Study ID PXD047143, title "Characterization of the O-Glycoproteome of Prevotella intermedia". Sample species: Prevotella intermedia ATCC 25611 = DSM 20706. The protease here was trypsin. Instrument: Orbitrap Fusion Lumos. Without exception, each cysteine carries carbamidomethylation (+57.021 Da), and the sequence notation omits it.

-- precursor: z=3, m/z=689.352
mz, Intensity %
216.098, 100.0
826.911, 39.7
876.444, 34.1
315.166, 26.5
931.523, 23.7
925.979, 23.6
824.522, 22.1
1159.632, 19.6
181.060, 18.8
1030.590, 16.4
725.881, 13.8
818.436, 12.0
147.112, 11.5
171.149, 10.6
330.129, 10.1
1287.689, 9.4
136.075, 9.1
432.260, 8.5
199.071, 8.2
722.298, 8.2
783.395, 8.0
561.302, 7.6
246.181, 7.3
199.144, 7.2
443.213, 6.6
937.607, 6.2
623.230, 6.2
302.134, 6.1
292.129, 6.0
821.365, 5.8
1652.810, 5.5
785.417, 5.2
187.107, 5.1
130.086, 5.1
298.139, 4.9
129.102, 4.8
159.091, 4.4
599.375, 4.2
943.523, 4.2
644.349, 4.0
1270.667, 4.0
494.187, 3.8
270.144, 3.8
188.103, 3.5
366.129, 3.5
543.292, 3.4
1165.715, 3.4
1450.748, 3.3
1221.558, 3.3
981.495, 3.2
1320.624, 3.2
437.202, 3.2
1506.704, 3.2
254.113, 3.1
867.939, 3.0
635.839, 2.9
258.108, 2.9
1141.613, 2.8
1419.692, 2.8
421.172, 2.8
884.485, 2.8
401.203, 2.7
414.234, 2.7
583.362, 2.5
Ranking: {"SQVVSDYQEVLEKEWVK": "secure"}
PTMs: none; Neutral mass: 2065.034 Da; Stretches of unproven order: S1-Q2, E12-K13
Assigned peaks: 129.102 y1-H2O; 130.086 y1-NH3; 136.075 immonium Y; 147.112 y1; 159.091 immonium W; 171.149 int. VV-CO; 187.107 int. VS; 188.103 a2; 199.071 b2-NH3; 199.144 int. VV; 216.098 b2; 246.181 y2; 258.108 int. QE; 292.129 int. YQ; 298.139 b3-NH3; 302.134 int. VSD; 315.166 b3; 366.129 int. SDY; 401.203 int. VVSD; 414.234 b4; 421.172 int. YQE; 432.260 y3; 494.187 int. SDYQ; 543.292 y4-H2O; 561.302 y4; 635.839 y10-NH3^2; 644.349 y10^2; 725.881 y11^2; 783.395 y12^2; 818.436 y6; 826.911 y13^2; 867.939 y14-NH3^2; 876.444 y14^2; 925.979 y15^2; 931.523 y7; 981.495 y16-NH3^2; 1030.590 y8; 1141.613 y9-H2O; 1159.632 y9; 1270.667 y10-NH3; 1287.689 y10; 1450.748 y11; 1652.810 y13